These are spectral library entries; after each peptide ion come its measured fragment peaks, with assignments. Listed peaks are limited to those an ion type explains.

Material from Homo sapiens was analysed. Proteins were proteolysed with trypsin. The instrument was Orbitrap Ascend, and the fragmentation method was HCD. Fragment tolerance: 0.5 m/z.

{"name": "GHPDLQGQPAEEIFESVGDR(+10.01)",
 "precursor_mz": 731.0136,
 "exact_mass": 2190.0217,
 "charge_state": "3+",
 "mz": [353.17, 520.39, 543.24, 630.36, 648.25, 672.35, 687.18, 819.43, 833.43, 834.38, 932.47, 1061.58, 1190.56, 1259.58, 1358.64],
 "height": [541, 233, 520, 275, 302, 650, 384, 999, 811, 217, 357, 463, 362, 255, 247],
 "ann": ["b7^2", "b5", "y5", "b12^2 or b6-H2O", "b6", "y6", "b13^2", "y7", "b8", "b8 13C", "y8", "y9", "y10", "b12", "y12"]}
Est. probability: 0.99

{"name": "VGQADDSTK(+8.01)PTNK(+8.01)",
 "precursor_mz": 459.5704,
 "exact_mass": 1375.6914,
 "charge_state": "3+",
 "mz": [129.04, 137.11, 155.07, 157.07, 186.03, 252.17, 396.30, 467.26, 547.18, 585.35, 639.35, 1021.55, 1092.58],
 "height": [353, 999, 301, 311, 411, 540, 156, 335, 159, 250, 197, 165, 197],
 "ann": ["a2", "y1-H2O", "y1", "b2", "y3^2", "y2-NH3", "y7^2", "y4", "y10^2", "y5-H2O", "y12^2", "y9", "y10"]}
Est. probability: 0.99

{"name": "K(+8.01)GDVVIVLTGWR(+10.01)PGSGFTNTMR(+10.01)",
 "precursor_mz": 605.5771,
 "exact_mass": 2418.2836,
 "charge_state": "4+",
 "mz": [159.04, 185.08, 507.25, 620.43, 668.39, 701.53, 715.32, 719.48, 743.71, 794.51, 832.59, 851.07, 900.62, 1077.50],
 "height": [136, 181, 255, 355, 330, 78, 274, 418, 718, 999, 123, 422, 93, 109],
 "ann": ["imm. W", "y1", "b5", "b6", "b19^3", "b7-H2O", "y12^2", "b7", "y13^2", "y14^2", "b8", "y15^2", "y16^2", "y10"]}
Est. probability: 0.99

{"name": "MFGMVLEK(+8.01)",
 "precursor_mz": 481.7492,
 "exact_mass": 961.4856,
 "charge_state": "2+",
 "mz": [120.07, 137.11, 155.11, 251.10, 266.13, 279.08, 284.18, 318.24, 336.10, 397.24, 496.32, 627.31, 684.41, 831.51],
 "height": [589, 152, 105, 819, 126, 74, 170, 52, 129, 344, 172, 77, 999, 703],
 "ann": ["imm. F", "y1-H2O", "y1", "a2", "y2-H2O", "b2", "y2", "b3-H2O", "b3", "y3", "y4", "y5", "y6", "y7"]}
Est. probability: 0.99

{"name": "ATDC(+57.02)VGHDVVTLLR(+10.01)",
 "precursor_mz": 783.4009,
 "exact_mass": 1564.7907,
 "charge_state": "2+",
 "mz": [173.11, 185.04, 510.32, 512.37, 578.47, 611.45, 697.44, 710.51, 741.36, 774.67, 825.69, 944.57, 962.52, 1019.64, 1118.61],
 "height": [250, 352, 161, 224, 190, 183, 271, 294, 191, 237, 505, 161, 999, 618, 277],
 "ann": ["b2", "y1", "y9^2", "y4", "b11^2", "y5", "y12^2", "y6", "b7", "prec-H2O^2", "y7", "y8-H2O", "y8", "y9", "y10"]}
Est. probability: 0.99